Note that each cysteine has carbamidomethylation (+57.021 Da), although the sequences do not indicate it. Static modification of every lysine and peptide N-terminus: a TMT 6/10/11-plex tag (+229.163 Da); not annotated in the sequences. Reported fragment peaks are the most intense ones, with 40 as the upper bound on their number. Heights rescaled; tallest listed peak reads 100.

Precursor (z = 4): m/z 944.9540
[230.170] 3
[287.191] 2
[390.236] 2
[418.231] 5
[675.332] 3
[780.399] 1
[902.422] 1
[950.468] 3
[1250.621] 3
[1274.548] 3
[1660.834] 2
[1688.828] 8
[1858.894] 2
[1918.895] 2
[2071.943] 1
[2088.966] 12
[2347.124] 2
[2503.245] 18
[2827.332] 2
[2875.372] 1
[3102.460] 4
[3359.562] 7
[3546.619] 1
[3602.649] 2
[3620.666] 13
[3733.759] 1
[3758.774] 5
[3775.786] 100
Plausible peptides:
1) GMP[Oxidation]GSP[Oxidation]GGP[Oxidation]GSDGKP[Oxidation]GPP[Oxidation]GSQGESGRP[Oxidation]GP[Oxidation]PGPSGPR, about even
Neutral mass: 3775.787 Da
Matched peaks: 2503.245 is y24 | 2088.966 is y22 | 1688.828 is b14 | 3359.562 is y34 | 418.231 is b2 | 3102.460 is y31 | 1250.621 is y13 | 950.468 is y10 | 1274.548 is b12 | 230.170 is whole tag | 675.332 is b5 | 1660.834 is a14 | 3602.649 is b35 | 1918.895 is y20 | 390.236 is a2 | 2827.332 is b26 | 1858.894 is b16 | 287.191 is b1 | 2875.372 is y28 | 902.422 is b8 | 780.399 is y8 | 2071.943 is y22-17

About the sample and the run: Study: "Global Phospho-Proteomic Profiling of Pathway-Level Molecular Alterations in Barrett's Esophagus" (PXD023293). Taxon: Homo sapiens. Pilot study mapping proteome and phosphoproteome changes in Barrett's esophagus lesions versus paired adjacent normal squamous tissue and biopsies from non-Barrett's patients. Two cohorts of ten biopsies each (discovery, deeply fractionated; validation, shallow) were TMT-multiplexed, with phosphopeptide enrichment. Sample conditions: material: esophageal biopsy; multiplexed: Barrett's esophagus, paired adjacent normal and non-Barrett's control biopsies. Digestion: trypsin. Run on Q Exactive HF-X. Charge deconvolution was applied to those fragments whose charge was readable.